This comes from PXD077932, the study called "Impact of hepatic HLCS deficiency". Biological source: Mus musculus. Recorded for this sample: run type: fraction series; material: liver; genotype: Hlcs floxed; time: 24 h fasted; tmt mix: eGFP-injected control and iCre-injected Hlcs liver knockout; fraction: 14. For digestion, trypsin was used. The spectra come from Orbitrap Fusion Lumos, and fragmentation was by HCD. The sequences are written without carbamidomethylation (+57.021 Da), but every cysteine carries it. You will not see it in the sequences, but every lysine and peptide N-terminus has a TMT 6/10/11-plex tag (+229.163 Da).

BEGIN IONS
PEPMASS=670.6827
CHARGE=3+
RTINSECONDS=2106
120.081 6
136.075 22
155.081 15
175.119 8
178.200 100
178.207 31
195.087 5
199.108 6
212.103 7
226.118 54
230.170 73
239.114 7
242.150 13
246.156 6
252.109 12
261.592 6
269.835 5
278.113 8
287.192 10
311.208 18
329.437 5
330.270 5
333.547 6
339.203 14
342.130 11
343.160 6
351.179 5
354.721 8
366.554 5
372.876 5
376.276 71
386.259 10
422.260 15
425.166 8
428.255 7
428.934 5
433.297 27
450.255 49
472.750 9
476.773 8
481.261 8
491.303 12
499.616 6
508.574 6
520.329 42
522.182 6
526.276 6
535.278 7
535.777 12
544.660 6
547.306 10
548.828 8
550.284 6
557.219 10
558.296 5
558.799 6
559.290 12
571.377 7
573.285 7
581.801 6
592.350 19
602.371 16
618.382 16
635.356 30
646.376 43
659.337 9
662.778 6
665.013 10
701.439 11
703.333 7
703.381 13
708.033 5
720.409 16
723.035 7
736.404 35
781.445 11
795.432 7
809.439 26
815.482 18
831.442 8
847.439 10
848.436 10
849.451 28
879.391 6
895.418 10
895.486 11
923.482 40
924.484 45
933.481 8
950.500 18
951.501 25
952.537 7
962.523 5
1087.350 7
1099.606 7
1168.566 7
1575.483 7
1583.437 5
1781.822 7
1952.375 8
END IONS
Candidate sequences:
  GYPVYNHTEQTN[Deamidated]K, secure, 99%
Modifications: deamidation on N12 | Chemical formula: C84[13C]8H138N20[15N]2O28 | Monoisotopic mass: 2009.0260 Da | Error: +0.1 ppm | Intensity explained: 40% | Bonds covered: 12 of 12 | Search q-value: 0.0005 | Observed mass: 2009.026 Da
Fragment ions: y1 at 376.276; y2 at 491.303; y2++ at 246.156; y3 at 592.350; y4 at 720.409; y5 at 849.451; y6 at 950.500; b1 at 287.192; b2 at 450.255; b3 at 547.306; b4 at 646.376; b5 at 809.439; b6 at 923.482; y4-NH3 at 703.381; y5-H2O at 831.442; y6-NH3 at 933.481; y7-H2O++ at 535.278; a2 at 422.260; a4 at 618.382; a5 at 781.445; a6 at 895.486; prec-NH3+++ at 665.013; Y immonium at 136.075; whole tag at 230.170; b6 iso1 at 924.484